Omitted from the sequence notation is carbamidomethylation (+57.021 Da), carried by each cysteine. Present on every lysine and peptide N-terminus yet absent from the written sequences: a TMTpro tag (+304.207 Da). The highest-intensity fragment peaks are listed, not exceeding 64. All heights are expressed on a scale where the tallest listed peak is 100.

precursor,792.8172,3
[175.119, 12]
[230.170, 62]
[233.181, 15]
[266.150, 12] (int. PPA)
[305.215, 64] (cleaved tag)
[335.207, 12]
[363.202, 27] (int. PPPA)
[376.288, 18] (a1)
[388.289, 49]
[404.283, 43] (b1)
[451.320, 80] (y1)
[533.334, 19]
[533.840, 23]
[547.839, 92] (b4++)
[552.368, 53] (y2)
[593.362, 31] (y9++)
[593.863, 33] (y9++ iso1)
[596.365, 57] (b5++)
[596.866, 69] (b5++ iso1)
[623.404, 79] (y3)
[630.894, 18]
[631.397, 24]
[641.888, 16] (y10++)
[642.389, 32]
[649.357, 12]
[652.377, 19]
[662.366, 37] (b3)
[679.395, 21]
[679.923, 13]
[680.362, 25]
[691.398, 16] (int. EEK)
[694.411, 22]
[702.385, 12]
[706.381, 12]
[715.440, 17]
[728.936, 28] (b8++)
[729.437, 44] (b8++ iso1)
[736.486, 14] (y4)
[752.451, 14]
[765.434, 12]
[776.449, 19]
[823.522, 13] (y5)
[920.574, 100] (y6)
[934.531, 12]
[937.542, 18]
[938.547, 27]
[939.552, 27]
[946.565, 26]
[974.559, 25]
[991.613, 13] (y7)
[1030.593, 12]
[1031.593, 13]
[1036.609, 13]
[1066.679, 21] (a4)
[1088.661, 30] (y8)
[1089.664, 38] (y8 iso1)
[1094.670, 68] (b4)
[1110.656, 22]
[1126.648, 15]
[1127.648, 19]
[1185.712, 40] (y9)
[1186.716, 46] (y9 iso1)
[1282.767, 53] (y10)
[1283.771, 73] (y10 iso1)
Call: VEEKPPPAPSIATK 99%
Elemental formula: C90[13C]21H185N19[15N]6O30
Calculated mass: 2375.4246 Da
Error: +2.2 ppm
Explained intensity: 65%
Bonds covered: 12 of 13
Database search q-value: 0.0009
Protein: Protein PRRC2C (PRRC2C, Q9Y520)
Position in protein: 2864-2877
Measured neutral mass: 2375.430 Da
Stretches of unproven order: none

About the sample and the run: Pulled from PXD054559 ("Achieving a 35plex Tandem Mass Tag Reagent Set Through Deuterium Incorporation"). The sample was taken from Homo sapiens. Recorded for this sample: material: cells. Digestion was done with trypsin. Which fragmentation method? HCD.